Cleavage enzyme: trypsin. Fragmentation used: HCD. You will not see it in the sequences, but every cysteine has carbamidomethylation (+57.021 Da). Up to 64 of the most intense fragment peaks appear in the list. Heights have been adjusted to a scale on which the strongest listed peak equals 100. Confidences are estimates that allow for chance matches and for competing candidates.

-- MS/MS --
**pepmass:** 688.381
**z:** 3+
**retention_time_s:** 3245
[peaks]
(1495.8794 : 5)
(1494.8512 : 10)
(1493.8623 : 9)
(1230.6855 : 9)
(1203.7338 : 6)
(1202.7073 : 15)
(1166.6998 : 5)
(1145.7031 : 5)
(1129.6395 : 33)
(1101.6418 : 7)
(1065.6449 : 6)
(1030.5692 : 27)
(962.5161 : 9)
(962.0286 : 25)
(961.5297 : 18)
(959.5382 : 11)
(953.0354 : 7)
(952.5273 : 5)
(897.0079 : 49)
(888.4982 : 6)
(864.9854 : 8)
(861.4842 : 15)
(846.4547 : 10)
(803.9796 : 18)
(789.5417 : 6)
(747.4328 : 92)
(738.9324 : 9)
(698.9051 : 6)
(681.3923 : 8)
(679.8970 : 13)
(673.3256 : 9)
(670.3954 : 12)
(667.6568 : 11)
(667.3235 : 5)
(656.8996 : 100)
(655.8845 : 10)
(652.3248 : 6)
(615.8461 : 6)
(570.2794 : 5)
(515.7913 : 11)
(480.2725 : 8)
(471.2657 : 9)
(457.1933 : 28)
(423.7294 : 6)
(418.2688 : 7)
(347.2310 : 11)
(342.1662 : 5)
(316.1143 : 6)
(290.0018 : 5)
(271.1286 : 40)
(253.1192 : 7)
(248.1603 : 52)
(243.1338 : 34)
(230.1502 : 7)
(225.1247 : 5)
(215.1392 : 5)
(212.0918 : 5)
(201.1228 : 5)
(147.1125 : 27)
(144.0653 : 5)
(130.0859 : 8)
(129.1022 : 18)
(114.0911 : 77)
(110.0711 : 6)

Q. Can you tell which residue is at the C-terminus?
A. K (lysine).

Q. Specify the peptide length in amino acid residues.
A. 18 residues in total.

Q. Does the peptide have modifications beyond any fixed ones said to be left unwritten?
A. Yes, this peptide has acetylation on the N-terminus.

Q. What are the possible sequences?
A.
1. [Acetyl]-VEADIPGHGQEVLIRLFK (99%)

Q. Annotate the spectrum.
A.
110.0711  imm. H
114.0911  a1
129.1022  y1-H2O
130.0859  y1-NH3
147.1125  y1
243.1338  a2
253.1192  b2-H2O
271.1286  b2
316.1143  EAD internal
342.1662  b3
457.1933  b4
570.2794  b5
667.3235  b6
670.3954  y11^2+
698.9051  y12^2+
747.4328  y13^2+
789.5417  y6
803.9796  y14^2+
861.4842  y15^2+
888.4982  y16-NH3^2+
897.0079  y16^2+
952.5273  y17-H2O^2+
953.0354  y17-H2O^2+ iso1
961.5297  y17^2+
962.0286  y17^2+ iso1
1145.7031  y9
1493.8623  y13

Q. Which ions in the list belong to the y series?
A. y1, y6, y9, y11, y12, y13, y14, y15, y16 and y17.

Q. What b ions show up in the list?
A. b2, b3, b4, b5 and b6.

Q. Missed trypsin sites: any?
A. 1 altogether: after R15.